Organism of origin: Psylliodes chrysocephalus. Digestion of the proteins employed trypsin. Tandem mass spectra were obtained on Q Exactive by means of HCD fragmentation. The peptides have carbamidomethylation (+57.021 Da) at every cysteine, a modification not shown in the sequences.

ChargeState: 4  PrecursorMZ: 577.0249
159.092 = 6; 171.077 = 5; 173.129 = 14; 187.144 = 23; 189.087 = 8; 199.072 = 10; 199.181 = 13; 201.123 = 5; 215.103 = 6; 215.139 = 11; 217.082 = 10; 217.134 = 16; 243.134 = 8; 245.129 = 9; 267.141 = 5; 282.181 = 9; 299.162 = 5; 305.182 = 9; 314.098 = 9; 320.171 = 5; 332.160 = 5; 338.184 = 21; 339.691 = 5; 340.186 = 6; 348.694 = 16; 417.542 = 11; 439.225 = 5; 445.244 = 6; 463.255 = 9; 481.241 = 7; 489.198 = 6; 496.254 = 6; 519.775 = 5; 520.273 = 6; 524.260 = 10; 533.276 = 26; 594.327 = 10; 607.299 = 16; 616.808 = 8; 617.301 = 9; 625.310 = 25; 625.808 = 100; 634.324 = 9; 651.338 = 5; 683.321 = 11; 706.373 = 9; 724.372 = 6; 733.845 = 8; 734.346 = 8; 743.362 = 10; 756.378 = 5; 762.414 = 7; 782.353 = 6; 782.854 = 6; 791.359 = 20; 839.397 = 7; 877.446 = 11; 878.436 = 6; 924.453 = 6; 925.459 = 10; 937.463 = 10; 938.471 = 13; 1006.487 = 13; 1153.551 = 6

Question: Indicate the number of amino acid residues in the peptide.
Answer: 20 amino acid residues.

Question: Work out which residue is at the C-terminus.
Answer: It is lysine (K).

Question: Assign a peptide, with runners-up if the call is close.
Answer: SLHWTVDTDPFEDKTPMGTK (prob. 99%)

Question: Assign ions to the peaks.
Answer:
y3	305.182
y5	533.276
y5^2	267.141
y6	634.324
y7	762.414
y8	877.446
y8^2	439.225
y9	1006.487
y10	1153.551
y11^2	625.808
y11^3	417.542
y12^2	683.321
y13^2	733.845
y14^2	791.359
b2	201.123
b3	338.184
b4	524.260
b5	625.310
b6	724.372
b7	839.397
y6-NH3	617.301
y11-H2O^2	616.808
y14-H2O^2	782.353
y14-NH3^2	782.854
b3-H2O	320.171
b5-H2O	607.299
b6-H2O	706.373
a2	173.129
int DT-CO	189.087
int DT-H2O	199.072
int VD	215.103
int DT	217.082
int PF-CO	217.134
int PF	245.129
int DPFE	489.198
Imm-W	159.092
y13^2 iso1	734.346

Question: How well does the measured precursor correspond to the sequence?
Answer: The calculated m/z equals 577.0256; accordingly, the error equals -1.2 ppm.

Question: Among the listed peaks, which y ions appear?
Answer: y3, y5, y6, y7, y8, y9, y10, y11, y12, y13 and y14.

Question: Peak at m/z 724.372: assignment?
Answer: That's b6 at m/z 724.372, in other words the first 6 residues (SLHWTV), charge 1+.